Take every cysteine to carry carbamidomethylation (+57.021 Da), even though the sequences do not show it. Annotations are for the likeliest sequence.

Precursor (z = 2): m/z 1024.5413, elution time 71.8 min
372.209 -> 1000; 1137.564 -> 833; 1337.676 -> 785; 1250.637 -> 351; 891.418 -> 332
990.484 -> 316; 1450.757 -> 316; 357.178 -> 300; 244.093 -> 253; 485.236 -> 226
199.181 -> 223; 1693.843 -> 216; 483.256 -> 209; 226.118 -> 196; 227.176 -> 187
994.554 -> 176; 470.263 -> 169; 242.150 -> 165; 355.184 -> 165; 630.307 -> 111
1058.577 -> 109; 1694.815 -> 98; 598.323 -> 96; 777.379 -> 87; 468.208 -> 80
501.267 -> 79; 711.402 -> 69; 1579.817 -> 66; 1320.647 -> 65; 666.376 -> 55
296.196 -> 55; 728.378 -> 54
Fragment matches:
199.181: a2
226.118: internal PQ
227.176: b2
242.150: internal LQ
244.093: internal QD
357.178: internal LQD
470.263: b4
483.256: y4-18
485.236: internal LQDQ
501.267: y4
598.323: b5
630.307: y5
711.402: b6
777.379: y6
891.418: y7
990.484: y8
1058.577: b9
1137.564: y9
1250.637: y10
1320.647: y11-17
1337.676: y11
1450.757: y12
1693.843: y14
Assignment: ILQDQLSIFVNFEEPQK
Estimated confidence: 99%
Modifications: none | Theoretical neutral mass: 2047.0626 Da | Share of listed intensity explained: 77% | Protein match: DNA-directed RNA polymerase subunit alpha (rpoA, Q57CT2) | Taxon: Brucella abortus

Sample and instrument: Sample from Brucella abortus. Protease: trypsin. The instrument used was Q Exactive.